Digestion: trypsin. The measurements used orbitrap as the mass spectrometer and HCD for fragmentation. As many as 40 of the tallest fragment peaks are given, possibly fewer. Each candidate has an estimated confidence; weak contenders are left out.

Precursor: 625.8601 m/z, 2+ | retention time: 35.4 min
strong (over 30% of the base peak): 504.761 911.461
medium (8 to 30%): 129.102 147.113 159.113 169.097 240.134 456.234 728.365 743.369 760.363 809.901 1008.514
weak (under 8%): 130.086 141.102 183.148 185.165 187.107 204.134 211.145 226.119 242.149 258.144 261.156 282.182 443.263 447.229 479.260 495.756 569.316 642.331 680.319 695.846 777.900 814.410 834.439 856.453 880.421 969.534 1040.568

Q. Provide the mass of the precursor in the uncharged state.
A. M = (m/z − 1.00728) × 2 = 1249.706 Da.

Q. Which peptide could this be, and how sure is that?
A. LPALLDANPQAK
Certainty: almost certain
Could also be: none close

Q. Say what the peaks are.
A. 147.113 -> y1; 443.263 -> y4; 743.369 -> y7; 856.453 -> y8; 969.534 -> y9; 1040.568 -> y10; 569.316 -> y11^2; 211.145 -> b2; 282.182 -> b3; 129.102 -> y1-H2O; 130.086 -> y1-NH3; 183.148 -> a2
Looks chimeric with: AGLPPATYFAGGK [z=2] - 204.134 -> y2; 242.149 -> b3; 261.156 -> y3; 479.260 -> y5; 814.410 -> y8; 911.461 -> y9; 1008.514 -> y10